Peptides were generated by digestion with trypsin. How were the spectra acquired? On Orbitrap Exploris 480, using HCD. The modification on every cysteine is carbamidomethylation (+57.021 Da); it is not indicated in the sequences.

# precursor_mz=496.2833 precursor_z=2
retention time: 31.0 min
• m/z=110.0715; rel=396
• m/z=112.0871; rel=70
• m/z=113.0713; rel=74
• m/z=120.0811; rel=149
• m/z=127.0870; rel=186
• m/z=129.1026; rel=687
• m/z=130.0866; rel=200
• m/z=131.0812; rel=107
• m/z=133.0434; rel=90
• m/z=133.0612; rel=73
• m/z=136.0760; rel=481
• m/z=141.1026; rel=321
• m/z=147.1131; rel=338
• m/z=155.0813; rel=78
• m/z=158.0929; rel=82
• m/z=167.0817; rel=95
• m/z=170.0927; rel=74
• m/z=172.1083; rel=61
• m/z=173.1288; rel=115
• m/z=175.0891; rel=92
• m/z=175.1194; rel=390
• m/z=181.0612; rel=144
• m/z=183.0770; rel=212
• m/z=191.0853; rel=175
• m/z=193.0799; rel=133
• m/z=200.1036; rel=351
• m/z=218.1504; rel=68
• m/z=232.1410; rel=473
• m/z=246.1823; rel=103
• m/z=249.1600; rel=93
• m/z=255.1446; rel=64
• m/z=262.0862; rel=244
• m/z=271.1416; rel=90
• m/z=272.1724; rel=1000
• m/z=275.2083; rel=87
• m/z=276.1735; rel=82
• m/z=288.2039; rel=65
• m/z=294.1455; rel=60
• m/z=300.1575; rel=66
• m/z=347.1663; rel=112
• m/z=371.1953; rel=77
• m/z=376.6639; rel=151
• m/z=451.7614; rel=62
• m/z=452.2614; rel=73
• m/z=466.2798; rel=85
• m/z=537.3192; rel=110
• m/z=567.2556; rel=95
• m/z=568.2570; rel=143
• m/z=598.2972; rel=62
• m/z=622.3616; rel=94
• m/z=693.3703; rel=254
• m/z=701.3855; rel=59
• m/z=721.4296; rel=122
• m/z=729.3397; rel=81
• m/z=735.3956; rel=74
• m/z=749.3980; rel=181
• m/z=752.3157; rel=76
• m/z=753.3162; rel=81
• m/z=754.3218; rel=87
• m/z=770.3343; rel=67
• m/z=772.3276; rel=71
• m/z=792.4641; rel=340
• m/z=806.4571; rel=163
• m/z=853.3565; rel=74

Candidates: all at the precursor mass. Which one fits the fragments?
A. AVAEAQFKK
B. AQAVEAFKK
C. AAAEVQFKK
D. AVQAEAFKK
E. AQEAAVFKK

B, namely AQAVEAFKK. Count of matched b and y ions: 3 for A, 7 for B, 2 for C, 3 for D and 4 for E.

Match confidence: high
Explained peaks: {"129.1026": "y1-H2O", "200.1036": "b2", "792.4641": "y7", "147.1131": "y1", "183.0770": "b2-NH3", "130.0866": "y1-NH3", "120.0811": "immonium F", "721.4296": "y6", "622.3616": "y5", "271.1416": "b3", "275.2083": "y2", "371.1953": "int. AVEA", "300.1575": "int. AVE", "451.7614": "y8-H2O++", "172.1083": "a2"}